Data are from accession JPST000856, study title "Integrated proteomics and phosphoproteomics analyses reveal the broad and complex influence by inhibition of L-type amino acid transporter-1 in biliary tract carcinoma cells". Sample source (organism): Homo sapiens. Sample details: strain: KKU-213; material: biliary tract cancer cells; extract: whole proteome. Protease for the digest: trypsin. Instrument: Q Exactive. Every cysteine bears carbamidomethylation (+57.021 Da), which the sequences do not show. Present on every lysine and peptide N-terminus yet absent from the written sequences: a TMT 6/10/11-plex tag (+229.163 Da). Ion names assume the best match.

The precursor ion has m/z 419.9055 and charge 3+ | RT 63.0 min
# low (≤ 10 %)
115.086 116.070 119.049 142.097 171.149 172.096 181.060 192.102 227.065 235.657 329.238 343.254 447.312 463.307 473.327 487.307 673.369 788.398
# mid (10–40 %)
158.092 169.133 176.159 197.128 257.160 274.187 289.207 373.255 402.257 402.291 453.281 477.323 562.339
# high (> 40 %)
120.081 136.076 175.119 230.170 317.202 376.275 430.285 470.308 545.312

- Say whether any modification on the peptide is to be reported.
  No, there is none to report.

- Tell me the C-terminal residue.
  R = arginine.

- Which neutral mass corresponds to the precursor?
  That works out to 1256.695 Da: (m/z − 1.00728) × 3.

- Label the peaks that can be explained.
  y1 +R at 175.119, y2 +V at 274.187, y3 +V at 373.255, y4 +P at 470.308, y4++ at 235.657, b1 +S at 317.202, b2 +L at 430.285, b3 +D at 545.312, b4 +Q at 673.369, b5 +D at 788.398, y1-NH3 at 158.092, y2-NH3 at 257.160, y4-NH3 at 453.281, a1 at 289.207, a2 at 402.291, PV-CO internal at 169.133, PV internal at 197.128, whole tag at 230.170

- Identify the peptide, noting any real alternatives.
  SLDQDPVVR - confident, 99%

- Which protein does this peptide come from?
  Heat shock protein 105 kDa (HSPH1, Q92598), residues 773 to 781.

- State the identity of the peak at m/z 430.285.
  m/z 430.285 is labelled b2, which refers to the first 2 residues (SL), charge 1+.

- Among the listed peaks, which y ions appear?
  y1, y2, y3 and y4.

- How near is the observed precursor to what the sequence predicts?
  m/z (calc) = 419.9049; error = +1.5 ppm.